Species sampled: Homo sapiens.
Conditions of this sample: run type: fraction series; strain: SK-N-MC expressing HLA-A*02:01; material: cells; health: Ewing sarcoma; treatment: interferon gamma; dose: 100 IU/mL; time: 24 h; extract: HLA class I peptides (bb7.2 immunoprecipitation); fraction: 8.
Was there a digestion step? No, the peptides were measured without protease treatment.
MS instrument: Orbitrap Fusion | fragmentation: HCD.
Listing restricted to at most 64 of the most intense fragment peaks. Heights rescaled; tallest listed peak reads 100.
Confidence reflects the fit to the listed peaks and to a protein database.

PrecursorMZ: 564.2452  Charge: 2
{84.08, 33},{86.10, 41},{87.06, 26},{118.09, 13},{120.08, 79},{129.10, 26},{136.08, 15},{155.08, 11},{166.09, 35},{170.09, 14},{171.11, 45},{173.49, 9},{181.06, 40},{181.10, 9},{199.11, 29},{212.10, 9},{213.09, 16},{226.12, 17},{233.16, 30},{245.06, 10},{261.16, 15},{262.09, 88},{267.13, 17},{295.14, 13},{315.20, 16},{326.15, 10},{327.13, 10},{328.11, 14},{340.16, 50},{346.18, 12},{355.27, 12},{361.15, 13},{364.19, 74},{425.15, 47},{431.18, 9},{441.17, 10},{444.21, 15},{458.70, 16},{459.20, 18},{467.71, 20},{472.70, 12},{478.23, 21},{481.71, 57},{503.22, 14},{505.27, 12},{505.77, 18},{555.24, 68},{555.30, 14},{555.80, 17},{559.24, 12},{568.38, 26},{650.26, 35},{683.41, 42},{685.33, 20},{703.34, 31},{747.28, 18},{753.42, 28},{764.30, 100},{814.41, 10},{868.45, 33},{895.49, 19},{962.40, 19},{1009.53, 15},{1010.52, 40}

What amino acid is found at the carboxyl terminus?
Residue: phenylalanine (F).

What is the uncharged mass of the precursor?
The neutral mass is 1126.476 Da, from (m/z − 1.00728) × 2.

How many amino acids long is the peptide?
10 residues in total.

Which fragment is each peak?
y1 +F (166.09), y2 +T (267.13), y3 +P (364.19), y4 +N (478.23), y7 +PGA (703.34), b2 +NM[+15.9949] (262.09), b3 +Y (425.15), b6 +PGA (650.26), b7 +N (764.30), b9 +PT (962.40), y3-H2O (346.18), y7-H2O (685.33), b2-NH3 (245.06), b3-CH4SO (361.15), b7-NH3 (747.28), a1 (87.06), p-H2O²⁺ (555.24), int(PG) (155.08), int(PT-CO) (171.11), int(PT-H2O) (181.10), int(PT) (199.11), int(NP) (212.10), int(PGA) (226.12), int(PGAN) (340.16), imm. F (120.08), imm. Y (136.08)

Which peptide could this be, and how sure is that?
NM[+15.9949]YPGANPTF
Reliability: confident
Looks chimeric with: KLLNVDPDNV, charge 2, m/z 563.81; its peaks: y1 (118.09), b3 (355.27), y4 (444.21), y5 (559.24), b5 (568.38), b6 (683.41), b8 (895.49), b9 (1009.53)